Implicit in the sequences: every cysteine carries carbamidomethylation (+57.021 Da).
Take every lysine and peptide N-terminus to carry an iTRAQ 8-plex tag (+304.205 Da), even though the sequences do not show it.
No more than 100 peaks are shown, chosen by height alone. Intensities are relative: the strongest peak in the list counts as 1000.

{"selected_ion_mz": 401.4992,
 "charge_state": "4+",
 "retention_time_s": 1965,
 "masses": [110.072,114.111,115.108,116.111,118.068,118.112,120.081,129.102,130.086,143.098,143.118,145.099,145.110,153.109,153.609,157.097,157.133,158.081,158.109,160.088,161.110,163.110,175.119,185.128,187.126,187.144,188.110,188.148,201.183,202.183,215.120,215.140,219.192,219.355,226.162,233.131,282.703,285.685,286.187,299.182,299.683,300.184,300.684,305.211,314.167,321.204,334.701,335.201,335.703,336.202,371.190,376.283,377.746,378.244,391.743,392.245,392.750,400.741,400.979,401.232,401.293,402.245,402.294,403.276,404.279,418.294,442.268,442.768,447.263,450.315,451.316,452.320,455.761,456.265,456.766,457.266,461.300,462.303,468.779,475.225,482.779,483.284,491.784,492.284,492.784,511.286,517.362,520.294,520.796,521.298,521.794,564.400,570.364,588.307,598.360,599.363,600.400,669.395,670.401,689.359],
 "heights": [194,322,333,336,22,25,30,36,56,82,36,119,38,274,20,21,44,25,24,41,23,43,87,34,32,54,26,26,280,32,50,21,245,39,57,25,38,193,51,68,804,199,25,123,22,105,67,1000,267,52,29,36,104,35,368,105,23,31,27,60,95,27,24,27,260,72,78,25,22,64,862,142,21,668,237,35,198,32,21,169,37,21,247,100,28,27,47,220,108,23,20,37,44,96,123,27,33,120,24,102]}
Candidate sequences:
#1 VGHALEAGLK [secure]
Mods: only the fixed ones; Molecular formula: C58[13C]14H123N19[15N]2O19; Error: -2.3 ppm; Intensity explained: 70%; Bond coverage: 9 of 9; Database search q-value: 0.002; Protein match: Triosephosphate isomerase (TIM, K0E682); Residues: 114-123; Protein's organism: Penaeus vannamei; Measured neutral mass: 1601.968 Da
Explained peaks:
- y1, 451.316
- y1^2, 226.162
- y2, 564.400
- y2^2, 282.703
- b1, 404.279
- b2, 461.300
- b3, 598.360
- b3^2, 299.683
- b4, 669.395
- b4^2, 335.201
- b5^2, 391.743
- b6^2, 456.265
- b7^2, 491.784
- b8^2, 520.294
- b6-H2O^2, 447.263
- b7-H2O^2, 482.779
- b8-H2O^2, 511.286
- a1, 376.283
- a3, 570.364
- int. AL-CO, 157.133
- int. AL, 185.128
- int. ALE, 314.167
- int. LEAG, 371.190
- imm. H, 110.072
- tag ion, 305.211
- tag reporter, 114.111
- tag reporter, 115.108
- tag reporter, 116.111
- tag reporter, 118.112
- b3^2 13C, 300.184
- b3^2 13C2, 300.684
- b4^2 13C, 335.703
- b4^2 13C2, 336.202
- b5^2 13C, 392.245
- b5^2 13C2, 392.750
- y1 13C, 452.320
- b6^2 13C, 456.766
- b6^2 13C2, 457.266
- b2 13C, 462.303
- b7-H2O^2 13C, 483.284
- b7^2 13C, 492.284
- b7^2 13C2, 492.784
- b8^2 13C, 520.796
- b8^2 13C2, 521.298
- b3 13C, 599.363
- b4 13C, 670.401

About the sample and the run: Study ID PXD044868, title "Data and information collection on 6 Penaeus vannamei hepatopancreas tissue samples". Species of origin: Penaeus vannamei. Experimental condition: material: hepatopancreas; treatment: white spot syndrome virus infection; time: 12 h post infection. The protease here was trypsin. The spectra were recorded on Q Exactive HF.